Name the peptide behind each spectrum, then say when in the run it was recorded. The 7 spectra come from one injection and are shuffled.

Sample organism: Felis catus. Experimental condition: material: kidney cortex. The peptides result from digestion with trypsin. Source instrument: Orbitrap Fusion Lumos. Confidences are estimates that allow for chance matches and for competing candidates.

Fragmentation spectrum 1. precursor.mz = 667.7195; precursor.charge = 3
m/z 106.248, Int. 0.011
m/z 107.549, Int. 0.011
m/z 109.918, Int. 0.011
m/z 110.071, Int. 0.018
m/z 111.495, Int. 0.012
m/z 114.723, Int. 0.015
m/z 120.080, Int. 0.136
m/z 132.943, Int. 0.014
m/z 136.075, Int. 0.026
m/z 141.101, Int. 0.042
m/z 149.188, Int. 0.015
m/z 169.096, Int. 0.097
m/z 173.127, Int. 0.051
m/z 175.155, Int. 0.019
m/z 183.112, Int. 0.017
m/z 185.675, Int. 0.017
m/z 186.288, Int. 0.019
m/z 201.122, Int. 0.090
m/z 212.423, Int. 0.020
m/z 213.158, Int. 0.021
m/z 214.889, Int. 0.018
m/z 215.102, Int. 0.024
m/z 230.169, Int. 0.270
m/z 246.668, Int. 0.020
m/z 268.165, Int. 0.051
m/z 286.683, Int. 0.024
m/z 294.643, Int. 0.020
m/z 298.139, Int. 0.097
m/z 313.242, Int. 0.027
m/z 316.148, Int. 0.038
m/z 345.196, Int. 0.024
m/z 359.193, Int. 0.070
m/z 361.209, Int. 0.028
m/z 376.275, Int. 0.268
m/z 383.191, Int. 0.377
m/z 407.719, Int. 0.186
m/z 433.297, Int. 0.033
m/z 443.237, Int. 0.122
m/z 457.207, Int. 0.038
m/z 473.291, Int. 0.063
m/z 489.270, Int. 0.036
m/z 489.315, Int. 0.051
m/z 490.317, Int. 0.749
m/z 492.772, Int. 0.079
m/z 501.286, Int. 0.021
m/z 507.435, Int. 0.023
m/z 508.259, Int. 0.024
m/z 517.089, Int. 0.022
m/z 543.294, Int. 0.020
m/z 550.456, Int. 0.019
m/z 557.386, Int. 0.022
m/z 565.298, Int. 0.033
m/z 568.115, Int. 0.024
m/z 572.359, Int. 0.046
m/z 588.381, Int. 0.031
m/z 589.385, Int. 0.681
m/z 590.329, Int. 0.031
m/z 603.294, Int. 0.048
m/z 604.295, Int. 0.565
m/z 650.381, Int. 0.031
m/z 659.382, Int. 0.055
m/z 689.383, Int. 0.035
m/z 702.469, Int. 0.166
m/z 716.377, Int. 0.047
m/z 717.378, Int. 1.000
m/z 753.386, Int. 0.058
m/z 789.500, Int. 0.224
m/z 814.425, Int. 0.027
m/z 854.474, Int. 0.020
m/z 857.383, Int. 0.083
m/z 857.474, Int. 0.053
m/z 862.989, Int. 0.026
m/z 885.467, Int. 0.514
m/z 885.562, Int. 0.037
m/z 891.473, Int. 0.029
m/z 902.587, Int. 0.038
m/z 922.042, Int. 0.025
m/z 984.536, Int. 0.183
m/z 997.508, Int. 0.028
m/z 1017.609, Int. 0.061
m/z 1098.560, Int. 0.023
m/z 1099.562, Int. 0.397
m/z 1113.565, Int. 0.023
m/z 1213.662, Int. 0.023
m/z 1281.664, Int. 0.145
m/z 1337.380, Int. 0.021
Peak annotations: y_1 +K(tmt) (376.28); y_2 +N (490.32); y_3 +V (589.39); y_4 +L (702.47); y_5 +S (789.50); y_6 +L (902.59); y_7 +D (1017.61); b_1 +(tmt)-M (361.21); b_2 +Q (489.27); b_3 +D (604.30); b_4 +L (717.38); b_5 +P (814.43); b_6 +A (885.47); b_7 +V (984.54); b_8 +D (1099.56); y_2-17 (473.29); y_3-17 (572.36); y_3-17^2 (286.68); y_6-17 (885.56); b_10-18 (1281.66); a_4 (689.38); a_6 (857.47); internal PA-28 (141.10); internal PA (169.10); internal LS-28 (173.13); internal LS-18 (183.11); internal LS (201.12); internal LV (213.16); internal VD (215.10); internal PAV (268.17); internal DLS-18 (298.14); internal DLS (316.15); internal PAVD (383.19); intact tag (230.17)
Matches:
1. (tmt)-MQDLPAVDLSLVNK(tmt): near certain, 99%
RT (min): 144.8

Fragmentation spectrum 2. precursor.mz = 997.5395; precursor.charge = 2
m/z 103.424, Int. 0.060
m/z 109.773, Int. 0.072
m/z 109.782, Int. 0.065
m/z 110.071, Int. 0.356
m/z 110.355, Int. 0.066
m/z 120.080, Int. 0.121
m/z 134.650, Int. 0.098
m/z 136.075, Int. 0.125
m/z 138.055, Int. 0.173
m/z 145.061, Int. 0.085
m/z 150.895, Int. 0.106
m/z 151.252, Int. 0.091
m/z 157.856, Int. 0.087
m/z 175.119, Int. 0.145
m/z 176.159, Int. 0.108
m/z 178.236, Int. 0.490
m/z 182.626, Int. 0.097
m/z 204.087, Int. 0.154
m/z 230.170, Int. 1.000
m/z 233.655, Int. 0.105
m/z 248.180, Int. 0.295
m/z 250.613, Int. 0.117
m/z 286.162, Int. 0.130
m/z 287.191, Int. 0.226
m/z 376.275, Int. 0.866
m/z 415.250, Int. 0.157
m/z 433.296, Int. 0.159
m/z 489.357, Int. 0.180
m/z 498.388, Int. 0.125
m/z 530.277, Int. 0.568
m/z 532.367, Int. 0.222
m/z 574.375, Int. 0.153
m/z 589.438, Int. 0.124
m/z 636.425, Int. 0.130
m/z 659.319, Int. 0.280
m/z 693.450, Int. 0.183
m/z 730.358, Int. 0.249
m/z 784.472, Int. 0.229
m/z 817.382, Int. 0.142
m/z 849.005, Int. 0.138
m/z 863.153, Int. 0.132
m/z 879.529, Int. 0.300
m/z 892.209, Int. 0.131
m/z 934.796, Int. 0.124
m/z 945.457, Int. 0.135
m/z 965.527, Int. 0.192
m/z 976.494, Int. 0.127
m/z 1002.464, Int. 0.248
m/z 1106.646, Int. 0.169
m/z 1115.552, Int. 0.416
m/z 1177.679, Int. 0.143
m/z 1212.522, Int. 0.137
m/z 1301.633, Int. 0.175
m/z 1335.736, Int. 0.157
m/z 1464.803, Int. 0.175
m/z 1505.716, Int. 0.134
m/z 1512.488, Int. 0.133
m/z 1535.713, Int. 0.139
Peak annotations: y_1 +K(tmt) (376.28); y_2 +I (489.36); y_3 +F (636.43); y_4 +G (693.45); y_5 +W (879.53); y_8 +GGL (1106.65); y_9 +A (1177.68); y_12 +EAS (1464.80); b_1 +(tmt)-G (287.19); b_2 +Q (415.25); b_3 +D (530.28); b_4 +E (659.32); b_5 +A (730.36); b_6 +S (817.38); b_8 +AG (945.46); b_9 +G (1002.46); b_10 +L (1115.55); b_11 +W (1301.63); b_13 +GF (1505.72); immonium F (120.08); intact tag (230.17)
Matches:
1. (tmt)-GQDEASAGGLWGFIK(tmt): near certain, 99%
RT (min): 143.5

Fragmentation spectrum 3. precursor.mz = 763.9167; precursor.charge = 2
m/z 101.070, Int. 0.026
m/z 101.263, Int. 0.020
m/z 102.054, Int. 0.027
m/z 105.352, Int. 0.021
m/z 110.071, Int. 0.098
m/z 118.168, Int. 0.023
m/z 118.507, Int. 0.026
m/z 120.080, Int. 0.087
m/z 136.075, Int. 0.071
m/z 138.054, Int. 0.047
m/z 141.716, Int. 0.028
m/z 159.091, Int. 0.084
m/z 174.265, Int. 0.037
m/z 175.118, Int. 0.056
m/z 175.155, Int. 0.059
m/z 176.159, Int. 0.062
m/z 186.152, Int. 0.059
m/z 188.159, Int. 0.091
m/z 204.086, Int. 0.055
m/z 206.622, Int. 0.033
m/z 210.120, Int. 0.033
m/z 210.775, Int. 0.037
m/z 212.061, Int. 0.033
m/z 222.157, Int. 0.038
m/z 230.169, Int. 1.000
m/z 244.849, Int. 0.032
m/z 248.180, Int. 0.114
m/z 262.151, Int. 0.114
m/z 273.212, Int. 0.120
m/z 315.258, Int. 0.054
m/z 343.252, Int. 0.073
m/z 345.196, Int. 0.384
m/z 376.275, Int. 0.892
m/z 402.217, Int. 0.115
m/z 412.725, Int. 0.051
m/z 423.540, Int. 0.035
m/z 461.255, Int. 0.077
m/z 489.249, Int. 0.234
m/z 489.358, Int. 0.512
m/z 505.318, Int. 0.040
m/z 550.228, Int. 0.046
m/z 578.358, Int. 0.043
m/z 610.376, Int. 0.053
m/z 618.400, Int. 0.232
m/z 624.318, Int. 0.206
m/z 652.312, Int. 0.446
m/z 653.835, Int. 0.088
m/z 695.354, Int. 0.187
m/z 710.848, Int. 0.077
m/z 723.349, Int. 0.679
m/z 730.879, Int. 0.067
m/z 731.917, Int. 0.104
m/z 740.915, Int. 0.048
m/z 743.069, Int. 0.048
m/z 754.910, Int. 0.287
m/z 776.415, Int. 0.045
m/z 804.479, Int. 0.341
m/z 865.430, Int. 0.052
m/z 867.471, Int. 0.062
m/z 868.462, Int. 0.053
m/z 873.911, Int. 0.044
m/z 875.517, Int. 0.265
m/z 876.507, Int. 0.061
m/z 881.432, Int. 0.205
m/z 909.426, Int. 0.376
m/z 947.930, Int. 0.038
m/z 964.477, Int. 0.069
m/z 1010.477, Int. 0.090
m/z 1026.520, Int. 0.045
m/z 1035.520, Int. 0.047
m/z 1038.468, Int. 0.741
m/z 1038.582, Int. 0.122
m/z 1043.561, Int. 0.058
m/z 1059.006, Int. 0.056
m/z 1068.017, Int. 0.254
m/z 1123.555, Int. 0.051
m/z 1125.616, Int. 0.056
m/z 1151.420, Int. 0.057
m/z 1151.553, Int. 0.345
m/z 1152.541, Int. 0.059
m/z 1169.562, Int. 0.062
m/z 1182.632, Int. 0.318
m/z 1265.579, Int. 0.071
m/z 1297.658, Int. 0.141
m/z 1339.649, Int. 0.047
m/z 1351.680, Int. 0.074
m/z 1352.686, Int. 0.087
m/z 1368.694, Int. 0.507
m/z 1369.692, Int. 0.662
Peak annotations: y_1 +K(tmt) (376.28); y_2 +I (489.36); y_3 +E (618.40); y_4 +W (804.48); y_5 +A (875.52); y_6 +Y (1038.58); y_7 +S (1125.62); y_8 +G (1182.63); b_1 +(tmt)-D (345.20); b_2 +G (402.22); b_3 +S (489.25); b_4 +Y (652.31); b_5 +A (723.35); b_6 +W (909.43); b_7 +E (1038.47); b_8 +I (1151.55); a_3 (461.26); a_4 (624.32); a_5 (695.35); a_6 (881.43); a_7 (1010.48); a_8 (1123.56); parent-18^2 (754.91); internal YAWE (550.23); immonium E (102.05); immonium Y (136.08); immonium W (159.09); intact tag (230.17)
Matches:
1. (tmt)-DGSYAWEIK(tmt): near certain, 99%
RT (min): 101.0

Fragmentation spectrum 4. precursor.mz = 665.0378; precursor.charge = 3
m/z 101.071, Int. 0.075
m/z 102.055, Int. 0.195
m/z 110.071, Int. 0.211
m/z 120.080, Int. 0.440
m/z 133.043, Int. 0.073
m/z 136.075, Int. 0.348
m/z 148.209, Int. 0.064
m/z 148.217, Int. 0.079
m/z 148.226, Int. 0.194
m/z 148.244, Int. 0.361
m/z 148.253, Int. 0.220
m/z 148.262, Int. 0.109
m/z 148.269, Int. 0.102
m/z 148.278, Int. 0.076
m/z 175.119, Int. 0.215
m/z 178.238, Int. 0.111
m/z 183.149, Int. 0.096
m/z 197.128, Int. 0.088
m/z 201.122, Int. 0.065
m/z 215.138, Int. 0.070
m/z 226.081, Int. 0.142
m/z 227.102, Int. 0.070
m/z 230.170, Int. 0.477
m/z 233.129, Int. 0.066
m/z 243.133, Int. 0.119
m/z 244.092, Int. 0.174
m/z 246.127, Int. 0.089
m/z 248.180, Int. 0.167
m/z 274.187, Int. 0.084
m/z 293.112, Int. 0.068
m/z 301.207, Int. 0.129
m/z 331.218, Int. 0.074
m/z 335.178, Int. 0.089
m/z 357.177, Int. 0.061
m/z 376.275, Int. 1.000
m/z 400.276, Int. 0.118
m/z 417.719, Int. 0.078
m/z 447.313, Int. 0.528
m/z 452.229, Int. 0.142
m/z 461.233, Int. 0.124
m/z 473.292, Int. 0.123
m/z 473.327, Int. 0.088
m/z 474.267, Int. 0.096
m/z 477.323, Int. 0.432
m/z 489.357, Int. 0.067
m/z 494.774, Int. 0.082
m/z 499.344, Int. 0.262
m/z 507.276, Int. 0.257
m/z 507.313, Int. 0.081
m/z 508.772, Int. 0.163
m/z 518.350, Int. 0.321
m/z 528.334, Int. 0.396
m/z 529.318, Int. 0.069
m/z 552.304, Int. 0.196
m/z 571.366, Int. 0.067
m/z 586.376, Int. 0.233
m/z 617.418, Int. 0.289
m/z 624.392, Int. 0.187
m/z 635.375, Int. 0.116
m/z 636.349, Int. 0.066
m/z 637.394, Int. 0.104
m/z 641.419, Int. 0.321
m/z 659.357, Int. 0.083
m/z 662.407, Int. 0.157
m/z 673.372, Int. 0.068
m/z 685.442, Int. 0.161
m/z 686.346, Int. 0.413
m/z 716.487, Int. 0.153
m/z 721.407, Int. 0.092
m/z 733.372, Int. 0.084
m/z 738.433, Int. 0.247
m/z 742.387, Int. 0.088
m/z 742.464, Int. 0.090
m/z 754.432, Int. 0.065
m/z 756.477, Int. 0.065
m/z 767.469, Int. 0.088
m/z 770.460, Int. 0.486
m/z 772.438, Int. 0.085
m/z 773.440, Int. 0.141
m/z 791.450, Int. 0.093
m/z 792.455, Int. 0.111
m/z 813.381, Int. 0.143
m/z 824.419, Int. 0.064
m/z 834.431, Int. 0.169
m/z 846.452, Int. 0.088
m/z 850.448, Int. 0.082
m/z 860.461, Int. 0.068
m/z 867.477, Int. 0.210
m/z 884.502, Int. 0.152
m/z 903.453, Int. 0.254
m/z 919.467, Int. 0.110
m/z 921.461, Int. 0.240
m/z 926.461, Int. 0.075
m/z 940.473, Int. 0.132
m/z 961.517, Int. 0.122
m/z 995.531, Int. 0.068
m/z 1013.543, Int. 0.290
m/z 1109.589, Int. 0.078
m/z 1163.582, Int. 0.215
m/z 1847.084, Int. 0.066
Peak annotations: y_1 +K(tmt) (376.28); y_2 +T (477.32); y_3 +F (624.39); y_4 +N (738.43); y_5 +E (867.48); b_1 +(tmt)-A (301.21); b_2 +V (400.28); b_3 +Q (528.33); b_4 +L (641.42); b_5 +E (770.46); b_6 +N (884.50); b_7 +E (1013.54); y_4-17 (721.41); y_5-17 (850.45); b_7-18 (995.53); a_5 (742.46); parent-17^3 (659.36); internal LEN (357.18); immonium Q (101.07); immonium E (102.06); immonium F (120.08); intact tag (230.17)
Matches:
1. (tmt)-AVQLENELENFTK(tmt): near certain, 99%
RT (min): 136.8

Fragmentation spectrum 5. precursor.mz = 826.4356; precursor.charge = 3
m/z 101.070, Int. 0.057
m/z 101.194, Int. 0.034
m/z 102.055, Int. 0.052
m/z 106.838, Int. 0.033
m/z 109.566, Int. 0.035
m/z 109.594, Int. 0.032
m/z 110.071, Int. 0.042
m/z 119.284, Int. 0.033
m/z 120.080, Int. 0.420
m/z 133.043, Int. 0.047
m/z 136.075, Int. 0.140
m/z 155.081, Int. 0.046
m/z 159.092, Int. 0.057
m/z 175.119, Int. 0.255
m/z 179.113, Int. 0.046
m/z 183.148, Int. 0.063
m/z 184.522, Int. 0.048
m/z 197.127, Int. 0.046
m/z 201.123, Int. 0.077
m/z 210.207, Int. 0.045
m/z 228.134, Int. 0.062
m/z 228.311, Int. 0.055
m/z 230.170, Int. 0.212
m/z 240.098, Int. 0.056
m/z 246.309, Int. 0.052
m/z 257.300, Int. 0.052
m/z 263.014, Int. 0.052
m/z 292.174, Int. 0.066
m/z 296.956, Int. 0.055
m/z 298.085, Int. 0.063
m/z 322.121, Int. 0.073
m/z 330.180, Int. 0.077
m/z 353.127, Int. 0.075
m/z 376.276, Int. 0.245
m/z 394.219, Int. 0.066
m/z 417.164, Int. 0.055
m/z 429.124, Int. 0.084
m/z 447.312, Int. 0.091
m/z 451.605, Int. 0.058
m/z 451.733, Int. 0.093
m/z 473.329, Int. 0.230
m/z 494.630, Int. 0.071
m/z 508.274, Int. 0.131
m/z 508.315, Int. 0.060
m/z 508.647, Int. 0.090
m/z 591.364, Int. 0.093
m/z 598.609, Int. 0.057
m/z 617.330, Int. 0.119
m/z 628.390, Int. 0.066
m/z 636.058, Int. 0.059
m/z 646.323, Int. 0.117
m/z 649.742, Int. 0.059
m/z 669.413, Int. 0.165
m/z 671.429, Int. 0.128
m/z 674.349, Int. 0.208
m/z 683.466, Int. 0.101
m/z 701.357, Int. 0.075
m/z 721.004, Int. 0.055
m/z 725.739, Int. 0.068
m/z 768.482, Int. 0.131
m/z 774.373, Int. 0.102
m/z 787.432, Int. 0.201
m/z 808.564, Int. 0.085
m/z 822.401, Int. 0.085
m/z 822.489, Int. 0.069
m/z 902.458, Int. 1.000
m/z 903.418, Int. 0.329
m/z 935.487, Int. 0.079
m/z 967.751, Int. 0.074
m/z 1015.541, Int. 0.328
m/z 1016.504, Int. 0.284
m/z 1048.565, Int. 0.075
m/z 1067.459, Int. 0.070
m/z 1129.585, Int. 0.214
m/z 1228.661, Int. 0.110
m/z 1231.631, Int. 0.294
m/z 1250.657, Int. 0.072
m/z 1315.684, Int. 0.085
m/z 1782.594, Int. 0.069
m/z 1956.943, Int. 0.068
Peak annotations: y_1 +R (175.12); y_6 (774.37); y_7 +E (903.42); y_8 +L (1016.50); y_9 +L (1129.59); y_10 +V (1228.66); y_11 +S (1315.68); b_3 +(tmt)-VQC(cam) (617.33); b_4 +G (674.35); b_5 +L (787.43); b_6 +D (902.46); b_7 +L (1015.54); b_9-18 (1231.63); immonium Q (101.07); immonium E (102.06); immonium F (120.08); immonium C(cam) (133.04); intact tag (230.17)
Matches:
1. (tmt)-VQC(cam)GLDLFSVLLEQNELDR: near certain, 99%
RT (min): 162.8

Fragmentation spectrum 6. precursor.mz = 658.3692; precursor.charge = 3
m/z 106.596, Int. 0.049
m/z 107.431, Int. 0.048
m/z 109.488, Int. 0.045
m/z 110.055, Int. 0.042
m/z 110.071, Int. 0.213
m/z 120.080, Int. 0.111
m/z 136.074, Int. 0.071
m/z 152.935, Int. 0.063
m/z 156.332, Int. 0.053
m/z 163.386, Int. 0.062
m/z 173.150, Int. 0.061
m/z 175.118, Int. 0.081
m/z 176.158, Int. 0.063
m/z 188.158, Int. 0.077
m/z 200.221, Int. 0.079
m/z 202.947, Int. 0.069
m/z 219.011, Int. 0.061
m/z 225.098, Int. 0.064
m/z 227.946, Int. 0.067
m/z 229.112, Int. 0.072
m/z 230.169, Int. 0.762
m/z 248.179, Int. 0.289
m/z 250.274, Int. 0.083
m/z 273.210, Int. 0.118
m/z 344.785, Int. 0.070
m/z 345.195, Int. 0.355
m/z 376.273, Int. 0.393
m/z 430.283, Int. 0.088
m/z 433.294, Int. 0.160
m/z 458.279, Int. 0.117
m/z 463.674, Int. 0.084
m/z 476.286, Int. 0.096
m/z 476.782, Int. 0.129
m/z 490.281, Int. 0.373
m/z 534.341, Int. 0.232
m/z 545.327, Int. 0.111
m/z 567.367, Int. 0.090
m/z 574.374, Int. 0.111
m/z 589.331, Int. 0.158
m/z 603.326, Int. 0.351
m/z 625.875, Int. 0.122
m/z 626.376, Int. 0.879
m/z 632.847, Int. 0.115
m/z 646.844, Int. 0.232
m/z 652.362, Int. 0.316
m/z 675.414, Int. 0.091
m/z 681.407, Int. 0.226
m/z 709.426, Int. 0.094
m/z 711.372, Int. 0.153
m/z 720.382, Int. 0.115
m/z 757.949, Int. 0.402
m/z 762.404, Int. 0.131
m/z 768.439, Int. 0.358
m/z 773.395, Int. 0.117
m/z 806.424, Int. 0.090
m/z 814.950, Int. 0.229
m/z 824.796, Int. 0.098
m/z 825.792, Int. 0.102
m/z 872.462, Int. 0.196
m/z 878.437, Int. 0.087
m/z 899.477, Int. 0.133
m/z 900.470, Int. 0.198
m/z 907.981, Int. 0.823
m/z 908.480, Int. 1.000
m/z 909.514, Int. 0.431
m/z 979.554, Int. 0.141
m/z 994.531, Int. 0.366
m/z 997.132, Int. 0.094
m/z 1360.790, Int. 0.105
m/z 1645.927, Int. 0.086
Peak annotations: y_1 +K(tmt) (376.27); y_2 +G (433.29); y_3 +T (534.34); y_4 +F (681.41); y_5 +S (768.44); y_7 +PE (994.53); y_10^2 +YK(tmt)N (814.95); b_1 +(tmt)-D (345.20); b_4 +YK(tmt)N (979.55); b_4^2 (490.28); b_6^2 +PE (603.33); b_7^2 +S (646.84); b_8^2 +F (720.38); b_8-18^2 (711.37); parent-18^3 (652.36); immonium F (120.08); immonium Y (136.07); intact tag (230.17)
Matches:
1. (tmt)-DYK(tmt)NPESFTGK(tmt): near certain, 99%
RT (min): 58.8

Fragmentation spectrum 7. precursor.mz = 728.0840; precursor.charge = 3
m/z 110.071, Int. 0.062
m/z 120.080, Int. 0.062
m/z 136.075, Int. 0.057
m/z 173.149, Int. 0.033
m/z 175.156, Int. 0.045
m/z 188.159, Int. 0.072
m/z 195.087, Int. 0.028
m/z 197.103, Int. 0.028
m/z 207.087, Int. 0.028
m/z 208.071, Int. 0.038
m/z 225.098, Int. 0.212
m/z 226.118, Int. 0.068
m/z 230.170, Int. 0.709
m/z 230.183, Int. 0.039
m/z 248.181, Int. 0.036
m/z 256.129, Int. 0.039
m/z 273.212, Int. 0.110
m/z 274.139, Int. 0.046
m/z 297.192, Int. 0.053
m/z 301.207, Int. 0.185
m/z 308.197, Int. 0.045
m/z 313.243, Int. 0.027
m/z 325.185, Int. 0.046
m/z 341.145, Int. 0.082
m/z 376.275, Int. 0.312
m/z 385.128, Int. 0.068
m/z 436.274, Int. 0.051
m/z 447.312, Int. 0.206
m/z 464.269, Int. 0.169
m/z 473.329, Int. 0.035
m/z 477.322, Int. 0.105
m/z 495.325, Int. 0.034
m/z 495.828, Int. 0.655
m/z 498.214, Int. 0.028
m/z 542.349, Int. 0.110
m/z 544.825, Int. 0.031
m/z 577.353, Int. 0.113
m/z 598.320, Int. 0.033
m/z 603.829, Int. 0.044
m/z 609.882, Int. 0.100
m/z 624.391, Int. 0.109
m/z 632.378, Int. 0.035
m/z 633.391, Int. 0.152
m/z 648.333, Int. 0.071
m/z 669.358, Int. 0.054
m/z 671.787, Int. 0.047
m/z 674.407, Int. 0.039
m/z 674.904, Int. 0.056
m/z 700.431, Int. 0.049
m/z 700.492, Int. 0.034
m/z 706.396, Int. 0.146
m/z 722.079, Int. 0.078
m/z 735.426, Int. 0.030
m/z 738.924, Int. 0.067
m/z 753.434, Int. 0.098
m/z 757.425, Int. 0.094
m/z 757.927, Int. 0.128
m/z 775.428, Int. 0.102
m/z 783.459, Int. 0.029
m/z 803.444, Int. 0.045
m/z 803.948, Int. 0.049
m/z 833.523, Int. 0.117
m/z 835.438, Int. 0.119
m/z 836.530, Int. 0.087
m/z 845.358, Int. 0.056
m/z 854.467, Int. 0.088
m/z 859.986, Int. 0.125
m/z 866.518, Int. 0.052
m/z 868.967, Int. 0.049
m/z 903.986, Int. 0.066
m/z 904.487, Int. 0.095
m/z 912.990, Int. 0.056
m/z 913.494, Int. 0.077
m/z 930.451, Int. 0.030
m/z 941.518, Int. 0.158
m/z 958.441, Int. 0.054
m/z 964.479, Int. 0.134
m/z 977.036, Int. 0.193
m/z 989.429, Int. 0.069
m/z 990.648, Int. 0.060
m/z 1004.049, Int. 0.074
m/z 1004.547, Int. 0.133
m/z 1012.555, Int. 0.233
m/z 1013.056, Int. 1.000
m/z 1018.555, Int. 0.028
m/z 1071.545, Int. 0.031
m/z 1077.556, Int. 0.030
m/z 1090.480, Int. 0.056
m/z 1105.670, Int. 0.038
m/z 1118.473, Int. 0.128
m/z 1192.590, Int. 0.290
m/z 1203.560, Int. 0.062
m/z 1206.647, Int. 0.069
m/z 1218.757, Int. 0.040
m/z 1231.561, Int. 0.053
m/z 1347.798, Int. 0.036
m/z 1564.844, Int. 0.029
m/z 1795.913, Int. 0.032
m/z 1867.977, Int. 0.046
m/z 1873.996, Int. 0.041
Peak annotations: y_1 +K(tmt) (376.28); y_2 +A (447.31); y_3 +W (633.39); y_4 +K(tmt) (990.65); y_4^2 (495.83); y_5 +D (1105.67); y_6 +L (1218.76); y_6^2 (609.88); y_7 +E (1347.80); y_7^2 (674.41); y_8^2 +E (738.92); y_9^2 +E (803.44); y_10^2 +L (859.99); y_11^2 +Y (941.52); b_1 +(tmt)-A (301.21); b_2 +Y (464.27); b_3 +L (577.35); b_4 +E (706.40); b_5 +E (835.44); b_6 +E (964.48); b_7 +L (1077.56); b_8 +D (1192.59); b_9^2 +K(tmt) (775.43); b_11^2 +WA (903.99); y_5-17^2 (544.83); a_1 (273.21); a_2 (436.27); parent-18^3 (722.08); immonium Y (136.08); intact tag (230.17); y_7^2+i (674.90); y_9^2+i (803.95); b_11^2+i (904.49)
Matches:
1. (tmt)-AYLEEELDK(tmt)WAK(tmt): near certain, 99%
RT (min): 131.9